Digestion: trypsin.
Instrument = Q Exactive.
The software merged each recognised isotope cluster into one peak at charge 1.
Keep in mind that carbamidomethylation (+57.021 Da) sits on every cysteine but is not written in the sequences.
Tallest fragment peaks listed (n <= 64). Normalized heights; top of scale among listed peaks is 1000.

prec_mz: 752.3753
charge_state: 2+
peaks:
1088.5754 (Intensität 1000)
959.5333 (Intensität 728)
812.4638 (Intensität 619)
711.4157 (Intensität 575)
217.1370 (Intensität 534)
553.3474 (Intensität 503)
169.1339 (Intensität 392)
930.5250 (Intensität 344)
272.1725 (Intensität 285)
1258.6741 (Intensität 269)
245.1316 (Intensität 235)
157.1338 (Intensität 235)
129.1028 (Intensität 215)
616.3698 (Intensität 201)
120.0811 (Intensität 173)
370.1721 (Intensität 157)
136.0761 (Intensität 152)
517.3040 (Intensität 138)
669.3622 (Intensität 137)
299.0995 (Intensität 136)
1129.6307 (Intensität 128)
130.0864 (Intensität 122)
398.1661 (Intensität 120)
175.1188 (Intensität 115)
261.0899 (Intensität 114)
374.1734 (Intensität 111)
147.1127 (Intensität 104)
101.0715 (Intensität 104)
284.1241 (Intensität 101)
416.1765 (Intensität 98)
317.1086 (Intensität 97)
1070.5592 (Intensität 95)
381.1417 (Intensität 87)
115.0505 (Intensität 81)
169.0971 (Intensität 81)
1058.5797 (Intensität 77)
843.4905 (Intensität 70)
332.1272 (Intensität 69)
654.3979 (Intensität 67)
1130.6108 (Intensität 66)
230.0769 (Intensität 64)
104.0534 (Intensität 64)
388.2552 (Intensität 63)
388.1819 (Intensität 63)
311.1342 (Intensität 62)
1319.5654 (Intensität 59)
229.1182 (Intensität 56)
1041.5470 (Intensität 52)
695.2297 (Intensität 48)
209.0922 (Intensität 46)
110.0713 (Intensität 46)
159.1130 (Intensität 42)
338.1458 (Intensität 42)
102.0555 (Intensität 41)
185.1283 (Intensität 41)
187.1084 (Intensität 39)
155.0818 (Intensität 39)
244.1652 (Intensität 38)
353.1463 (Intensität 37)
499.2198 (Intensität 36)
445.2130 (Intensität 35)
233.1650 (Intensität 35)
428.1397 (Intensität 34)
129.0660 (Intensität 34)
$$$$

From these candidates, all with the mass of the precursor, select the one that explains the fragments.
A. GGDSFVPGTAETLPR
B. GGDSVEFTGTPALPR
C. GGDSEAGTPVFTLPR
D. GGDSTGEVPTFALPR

Chosen: B (GGDSVEFTGTPALPR). Ion matches (b and y): 5 for A, 12 for B, 7 for C and 5 for D.

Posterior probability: 99%
Labelled peaks: 102.0555 (E immonium); 115.0505 (b2); 120.0811 (F immonium); 157.1338 (AL-28 internal); 159.1130 (SV-28 internal); 169.0971 (PA internal); 175.1188 (y1); 185.1283 (AL internal); 187.1084 (SV internal); 229.1182 (VE internal); 230.0769 (b3); 272.1725 (y2); 299.0995 (b4-18); 317.1086 (b4); 388.1819 (a5); 398.1661 (b5-18); 416.1765 (b5); 553.3474 (y5); 654.3979 (y6); 711.4157 (y7); 812.4638 (y8); 959.5333 (y9); 1070.5592 (y10-18); 1088.5754 (y10)